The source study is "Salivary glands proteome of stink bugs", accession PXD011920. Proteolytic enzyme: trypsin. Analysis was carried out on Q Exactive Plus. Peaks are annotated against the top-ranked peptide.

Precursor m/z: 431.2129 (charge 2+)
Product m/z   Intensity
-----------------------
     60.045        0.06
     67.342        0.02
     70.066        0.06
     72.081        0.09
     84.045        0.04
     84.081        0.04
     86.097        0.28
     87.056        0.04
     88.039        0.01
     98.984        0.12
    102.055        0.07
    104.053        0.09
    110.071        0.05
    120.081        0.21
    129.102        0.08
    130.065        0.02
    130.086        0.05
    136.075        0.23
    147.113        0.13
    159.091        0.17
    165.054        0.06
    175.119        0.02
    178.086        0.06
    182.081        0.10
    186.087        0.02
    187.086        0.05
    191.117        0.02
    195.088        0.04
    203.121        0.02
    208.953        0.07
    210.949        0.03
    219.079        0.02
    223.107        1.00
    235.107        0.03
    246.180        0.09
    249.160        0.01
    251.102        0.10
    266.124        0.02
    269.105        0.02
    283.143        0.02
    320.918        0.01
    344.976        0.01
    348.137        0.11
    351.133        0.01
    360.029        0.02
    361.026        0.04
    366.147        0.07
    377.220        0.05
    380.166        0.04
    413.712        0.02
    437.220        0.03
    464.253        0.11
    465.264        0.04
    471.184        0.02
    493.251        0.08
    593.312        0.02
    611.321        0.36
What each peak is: 147.113 = y1, 246.180 = y2, 377.220 = y3, 464.253 = y4, 611.321 = y5, 251.102 = b2, 129.102 = y1-H2O, 130.086 = y1-NH3, 593.312 = y5-H2O, 60.045 = a1, 223.107 = a2, 219.079 = int(SM), 235.107 = int(FS), 348.137 = int(FSM-H2O), 366.147 = int(FSM), 72.081 = Imm-V, 84.081 = Imm-K-NH3, 104.053 = Imm-M, 120.081 = Imm-F, 136.075 = Imm-Y
Match: SYFSMVK
Match confidence: confident, 99%
Modifications: none; Precursor error: +1.2 ppm; Matched intensity: 62%; Backbone bonds with an ion: 5 of 6; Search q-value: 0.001; Order not shown by the fragments: S1-Y2